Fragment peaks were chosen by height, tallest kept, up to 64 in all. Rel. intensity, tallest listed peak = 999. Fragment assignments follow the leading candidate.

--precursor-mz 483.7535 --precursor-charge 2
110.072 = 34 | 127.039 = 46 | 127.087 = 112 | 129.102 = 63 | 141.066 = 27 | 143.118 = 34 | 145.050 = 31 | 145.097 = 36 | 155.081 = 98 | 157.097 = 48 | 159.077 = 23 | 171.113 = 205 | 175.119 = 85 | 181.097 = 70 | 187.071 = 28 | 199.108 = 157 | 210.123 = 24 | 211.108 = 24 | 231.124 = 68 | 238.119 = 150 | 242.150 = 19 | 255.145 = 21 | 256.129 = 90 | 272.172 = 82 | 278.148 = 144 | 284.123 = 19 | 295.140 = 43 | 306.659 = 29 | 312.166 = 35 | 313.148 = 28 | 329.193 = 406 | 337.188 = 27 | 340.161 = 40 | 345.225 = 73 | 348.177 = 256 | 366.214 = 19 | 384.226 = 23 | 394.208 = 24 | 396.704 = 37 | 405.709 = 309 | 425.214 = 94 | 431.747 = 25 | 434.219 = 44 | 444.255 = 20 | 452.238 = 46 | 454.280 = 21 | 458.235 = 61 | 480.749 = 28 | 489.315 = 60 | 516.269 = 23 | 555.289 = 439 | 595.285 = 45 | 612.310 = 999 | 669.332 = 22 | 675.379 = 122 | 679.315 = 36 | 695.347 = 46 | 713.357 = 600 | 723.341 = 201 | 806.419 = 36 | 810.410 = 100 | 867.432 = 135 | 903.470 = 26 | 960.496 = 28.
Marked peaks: y(1) +R (175.119) | y(2) +P (272.172) | y(3) +G (329.193) | y(4) +E (458.235) | y(5) +P (555.289) | y(5)(2+) (278.148) | y(6) +G (612.310) | y(6)(2+) (306.659) | y(7) +T (713.357) | y(8) +P (810.410) | y(8)(2+) (405.709) | y(9) +G (867.432) | y(9)(2+) (434.219) | b(2) +VG (157.097) | y(2)-17 (255.145) | y(3)-17 (312.166) | y(6)-17 (595.285) | y(7)-18(2+) (348.177) | y(8)-18(2+) (396.704) | y(9)-18(2+) (425.214) | b(4)-18 (337.188) | b(5)-18 (394.208) | a(2) (129.102) | int GP-28 (127.087) | int TG-18 (141.066) | int GP (155.081) | int TG (159.077) | int PT-28 (171.113) | int PT-18 (181.097) | int EG (187.071) | int PT (199.108) | int GPT-18 (238.119) | int GPT (256.129) | int GPE (284.123) | int GPTG (313.148)
Peptide matches:
* VGPTGPEGPR [99%]
Modifications: none
Chemical formula: C41H67N13O14
Error: -0.6 ppm
Matched intensity: 80%

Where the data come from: This sample is of Homo sapiens origin. Fragment ions were generated by HCD.